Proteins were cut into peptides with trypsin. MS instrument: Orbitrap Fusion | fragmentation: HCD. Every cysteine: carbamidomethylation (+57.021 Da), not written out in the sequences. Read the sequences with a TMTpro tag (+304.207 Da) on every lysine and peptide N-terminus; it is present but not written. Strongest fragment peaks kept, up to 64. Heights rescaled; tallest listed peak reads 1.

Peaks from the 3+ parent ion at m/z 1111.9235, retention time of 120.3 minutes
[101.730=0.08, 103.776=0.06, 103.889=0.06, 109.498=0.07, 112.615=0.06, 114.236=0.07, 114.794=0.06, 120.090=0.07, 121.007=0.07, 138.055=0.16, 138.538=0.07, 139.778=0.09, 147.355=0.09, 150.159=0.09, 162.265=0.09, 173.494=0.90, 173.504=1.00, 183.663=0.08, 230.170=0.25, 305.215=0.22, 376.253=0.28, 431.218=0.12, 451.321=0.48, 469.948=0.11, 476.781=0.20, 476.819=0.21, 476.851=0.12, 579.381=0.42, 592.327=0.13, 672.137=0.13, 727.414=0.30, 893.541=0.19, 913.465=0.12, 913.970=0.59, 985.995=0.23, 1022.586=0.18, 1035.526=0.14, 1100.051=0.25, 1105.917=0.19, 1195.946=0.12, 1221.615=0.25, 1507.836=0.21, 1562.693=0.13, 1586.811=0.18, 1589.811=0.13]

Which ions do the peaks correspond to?
* 451.321 = y1
* 579.381 = y2
* 893.541 = y5
* 1022.586 = y6
* 1507.836 = y11
* 376.253 = b1
* 592.327 = b3
* 727.414 = b8^2+
* 913.970 = b11^2+
* 985.995 = b13^2+
* 1035.526 = b14^2+
* 1100.051 = b15^2+
* 1105.917 = parent-H2O^3+
* 305.215 = cleaved tag

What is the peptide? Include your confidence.
ASEQETAKEEDGSVELESQVQK [firm]

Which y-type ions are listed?
y1, y2, y5, y6 and y11.